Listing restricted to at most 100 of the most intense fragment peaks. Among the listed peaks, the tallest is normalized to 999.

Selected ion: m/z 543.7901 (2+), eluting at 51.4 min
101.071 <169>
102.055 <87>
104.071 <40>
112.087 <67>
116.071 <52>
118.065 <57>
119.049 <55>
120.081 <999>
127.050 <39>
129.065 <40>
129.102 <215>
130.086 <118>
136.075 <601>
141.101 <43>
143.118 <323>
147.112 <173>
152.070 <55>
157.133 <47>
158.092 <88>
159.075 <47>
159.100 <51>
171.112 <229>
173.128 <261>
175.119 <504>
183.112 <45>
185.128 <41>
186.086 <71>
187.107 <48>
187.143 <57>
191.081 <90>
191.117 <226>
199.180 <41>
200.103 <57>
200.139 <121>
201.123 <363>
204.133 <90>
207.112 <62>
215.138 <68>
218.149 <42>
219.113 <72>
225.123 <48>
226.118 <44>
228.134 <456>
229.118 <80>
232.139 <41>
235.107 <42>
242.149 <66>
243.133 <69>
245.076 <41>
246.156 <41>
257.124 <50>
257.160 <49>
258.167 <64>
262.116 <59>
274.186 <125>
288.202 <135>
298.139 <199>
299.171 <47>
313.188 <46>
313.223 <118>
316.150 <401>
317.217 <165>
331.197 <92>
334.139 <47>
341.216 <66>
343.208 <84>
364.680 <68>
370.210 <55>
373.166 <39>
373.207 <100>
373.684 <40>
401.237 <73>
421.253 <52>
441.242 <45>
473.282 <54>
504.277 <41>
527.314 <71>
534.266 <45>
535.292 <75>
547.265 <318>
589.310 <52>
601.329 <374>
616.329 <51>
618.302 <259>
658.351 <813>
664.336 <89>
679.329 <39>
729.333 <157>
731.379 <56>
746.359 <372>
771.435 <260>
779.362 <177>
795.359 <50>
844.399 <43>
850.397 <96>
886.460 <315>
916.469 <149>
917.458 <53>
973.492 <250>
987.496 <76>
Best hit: LSDLGPSEIR (probable, 90%)
PTMs: none | Formula: C46H79N13O17 | Mass error: -5.6 ppm | Share of listed intensity explained: 32% | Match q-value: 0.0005 | Observed mass: 1085.566 Da | Order not fixed by the main ion series: S7-E8
Peak labels: 102.06: imm E | 112.09: imm R-NH3 | 158.09: y1-NH3 | 173.13: a2 | 175.12: y1 | 183.11: b2-H2O | 201.12: b2 | 288.20: y2 | 298.14: b3-H2O | 316.15: b3 | 504.28: y4 | 601.33: y5 | 658.35: y6 | 771.44: y7 | 886.46: y8 | 973.49: y9

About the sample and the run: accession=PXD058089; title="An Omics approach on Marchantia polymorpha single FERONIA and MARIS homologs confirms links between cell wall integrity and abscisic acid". Source species: Marchantia polymorpha. Conditions of this sample: run type: fraction series; material: thallus with rhizoids; pooled conditions: Tak-1, Tak-2, Mpfer-1, Mpmri-1; extract: strong cation exchange fractionation; fraction: SCX fraction 6. enzyme=trypsin. Measured on Q Exactive Plus (HCD).